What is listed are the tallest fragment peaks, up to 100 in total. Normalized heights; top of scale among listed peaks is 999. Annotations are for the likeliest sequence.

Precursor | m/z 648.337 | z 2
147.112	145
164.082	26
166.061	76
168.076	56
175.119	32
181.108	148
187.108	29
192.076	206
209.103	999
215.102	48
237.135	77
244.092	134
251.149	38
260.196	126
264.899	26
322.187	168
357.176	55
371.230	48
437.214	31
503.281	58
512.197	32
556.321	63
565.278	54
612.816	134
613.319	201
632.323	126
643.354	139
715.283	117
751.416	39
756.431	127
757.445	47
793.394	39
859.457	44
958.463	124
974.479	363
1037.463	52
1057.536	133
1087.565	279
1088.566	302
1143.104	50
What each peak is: 147.112: y_1 +K, 260.196: y_2 +L, 503.281: y_4 +NE, 632.323: y_5 +E, 859.457: y_7 +QV, 974.479: y_8 +D, 1087.565: y_9 +I, 612.816: y_10^2 +H, 209.103: b_2 +AH, 322.187: b_3 +I, 437.214: b_4 +D, 565.278: b_5 +Q, 371.230: y_3-H2O, 181.108: a_2, 244.092: int DQ, 251.149: int HI, 357.176: int IDQ, 613.319: y_10^2 isotope, 1088.566: y_9 isotope
Peptide call: AHIDQVENELK
Assignment confidence: probable, 90%
Modifications: none | Theoretical neutral mass: 1294.6517 Da | Source protein: Exodeoxyribonuclease III (B9G79_01875, A0A1Z3N4K0) | Protein positions: 68-78 | Organism: Bdellovibrio bacteriovorus | Observed mass: 1294.659 Da

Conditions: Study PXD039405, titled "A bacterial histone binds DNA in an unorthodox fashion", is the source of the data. Experimental condition: organism: Bdellovibrio bacteriovorus; material: cells; extract: whole cell extract; method: Q Exactive, HCD, 120 min gradient. The digesting enzyme was trypsin. Note that fragmentation was by HCD.